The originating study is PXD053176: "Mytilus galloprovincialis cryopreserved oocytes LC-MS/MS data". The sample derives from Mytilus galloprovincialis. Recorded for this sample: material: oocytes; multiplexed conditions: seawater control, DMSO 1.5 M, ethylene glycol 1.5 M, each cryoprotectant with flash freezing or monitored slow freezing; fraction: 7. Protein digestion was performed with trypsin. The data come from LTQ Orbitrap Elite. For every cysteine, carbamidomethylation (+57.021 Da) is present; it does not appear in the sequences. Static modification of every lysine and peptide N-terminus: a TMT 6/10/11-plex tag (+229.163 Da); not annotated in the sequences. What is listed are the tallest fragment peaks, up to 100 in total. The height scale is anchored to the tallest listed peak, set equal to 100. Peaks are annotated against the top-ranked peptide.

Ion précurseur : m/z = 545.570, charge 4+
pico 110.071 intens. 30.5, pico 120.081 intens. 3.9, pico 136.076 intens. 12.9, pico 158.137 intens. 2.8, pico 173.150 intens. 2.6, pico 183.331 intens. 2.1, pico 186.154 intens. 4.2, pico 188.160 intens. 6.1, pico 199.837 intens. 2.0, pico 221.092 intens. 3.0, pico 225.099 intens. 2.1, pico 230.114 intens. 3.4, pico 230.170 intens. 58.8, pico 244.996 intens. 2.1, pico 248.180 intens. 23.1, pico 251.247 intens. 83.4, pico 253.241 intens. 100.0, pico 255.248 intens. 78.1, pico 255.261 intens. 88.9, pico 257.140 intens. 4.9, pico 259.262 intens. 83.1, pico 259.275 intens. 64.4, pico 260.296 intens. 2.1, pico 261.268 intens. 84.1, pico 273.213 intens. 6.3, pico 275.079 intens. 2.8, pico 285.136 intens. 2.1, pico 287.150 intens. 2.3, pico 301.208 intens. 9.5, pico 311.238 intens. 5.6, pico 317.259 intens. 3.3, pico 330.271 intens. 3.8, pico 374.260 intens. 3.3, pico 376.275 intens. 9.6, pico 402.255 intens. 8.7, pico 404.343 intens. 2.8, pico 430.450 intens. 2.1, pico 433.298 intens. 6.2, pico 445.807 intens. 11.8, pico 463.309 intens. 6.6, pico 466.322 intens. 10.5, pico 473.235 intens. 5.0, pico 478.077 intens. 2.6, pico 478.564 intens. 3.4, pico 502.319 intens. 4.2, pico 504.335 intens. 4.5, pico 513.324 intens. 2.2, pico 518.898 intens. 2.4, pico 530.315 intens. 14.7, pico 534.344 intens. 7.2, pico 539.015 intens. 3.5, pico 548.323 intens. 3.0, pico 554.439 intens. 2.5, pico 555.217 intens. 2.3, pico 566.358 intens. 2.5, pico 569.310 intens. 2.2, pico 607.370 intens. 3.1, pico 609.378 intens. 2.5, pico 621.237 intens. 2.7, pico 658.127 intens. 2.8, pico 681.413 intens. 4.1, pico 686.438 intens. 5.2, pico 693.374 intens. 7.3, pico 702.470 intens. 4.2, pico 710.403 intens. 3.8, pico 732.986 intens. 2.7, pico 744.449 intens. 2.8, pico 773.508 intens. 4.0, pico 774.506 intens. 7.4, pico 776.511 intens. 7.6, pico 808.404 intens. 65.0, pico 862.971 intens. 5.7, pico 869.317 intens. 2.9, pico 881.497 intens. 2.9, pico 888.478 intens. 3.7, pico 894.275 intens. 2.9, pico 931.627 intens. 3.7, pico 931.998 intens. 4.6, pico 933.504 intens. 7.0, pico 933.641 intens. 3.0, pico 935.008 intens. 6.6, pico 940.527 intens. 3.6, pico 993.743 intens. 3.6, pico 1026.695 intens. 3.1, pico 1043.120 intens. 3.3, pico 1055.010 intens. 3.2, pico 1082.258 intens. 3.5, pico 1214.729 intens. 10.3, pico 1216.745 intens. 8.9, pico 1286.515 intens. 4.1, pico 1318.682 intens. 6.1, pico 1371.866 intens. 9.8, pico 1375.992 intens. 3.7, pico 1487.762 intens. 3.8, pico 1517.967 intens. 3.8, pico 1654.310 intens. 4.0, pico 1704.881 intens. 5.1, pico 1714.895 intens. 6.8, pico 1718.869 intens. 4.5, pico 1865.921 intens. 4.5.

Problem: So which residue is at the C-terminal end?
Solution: K, lysine.

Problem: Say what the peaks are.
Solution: {"y1": 376.275, "y4": 931.627, "y4^2+": 466.322, "y7": 1371.866, "y7^2+": 686.438, "b1": 301.208, "b2": 402.255, "b3": 530.315, "b4": 693.374, "b5": 808.404, "b6^2+": 473.235, "a1": 273.213, "a2": 374.260, "a3": 502.319, "imm(H)": 110.071, "imm(F)": 120.081, "imm(Y)": 136.076, "whole tag": 230.170}

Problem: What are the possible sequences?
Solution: ATQYDHFRPTKK
Confidence in the match: fairly high